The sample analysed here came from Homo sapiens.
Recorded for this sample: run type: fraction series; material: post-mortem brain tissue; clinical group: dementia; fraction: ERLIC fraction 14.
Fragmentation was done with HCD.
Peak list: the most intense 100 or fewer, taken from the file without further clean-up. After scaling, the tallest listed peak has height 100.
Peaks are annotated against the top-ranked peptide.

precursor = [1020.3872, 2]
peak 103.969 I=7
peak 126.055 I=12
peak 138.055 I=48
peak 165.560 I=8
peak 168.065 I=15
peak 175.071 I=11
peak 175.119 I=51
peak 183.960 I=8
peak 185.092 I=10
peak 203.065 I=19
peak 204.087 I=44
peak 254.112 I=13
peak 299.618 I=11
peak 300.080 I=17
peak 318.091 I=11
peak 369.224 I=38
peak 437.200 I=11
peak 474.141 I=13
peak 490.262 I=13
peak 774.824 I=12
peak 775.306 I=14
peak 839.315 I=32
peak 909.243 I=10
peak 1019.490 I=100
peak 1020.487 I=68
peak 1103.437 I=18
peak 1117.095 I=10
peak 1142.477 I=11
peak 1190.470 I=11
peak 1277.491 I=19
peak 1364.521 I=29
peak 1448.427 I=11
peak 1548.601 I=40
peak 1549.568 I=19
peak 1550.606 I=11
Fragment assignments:
mz,ion
175.119,y1
1548.601,y13
839.315,y6
1364.521,y11
203.065,b2
1277.491,y10
1103.437,y8
300.080,b3-H2O
474.141,b5-H2O
774.824,y13^2
1190.470,y9
175.071,a2
437.200,y3
318.091,b3
185.092,SP internal
First choice: DSDSSPSSSSTYC[Carbamidomethyl]NQMMR
Match confidence: confident, 99%
Could also be: none close
Chemical formula: C77H122N24O35S3
Precursor error: -3.3 ppm
Intensity explained: 39%
Cleavages seen: 10 of 17
Taxon: Homo sapiens
Neutral mass: 2038.760 Da
Order taken from the database: D1-S2, P6-S7, T11-Y12, C13-Q15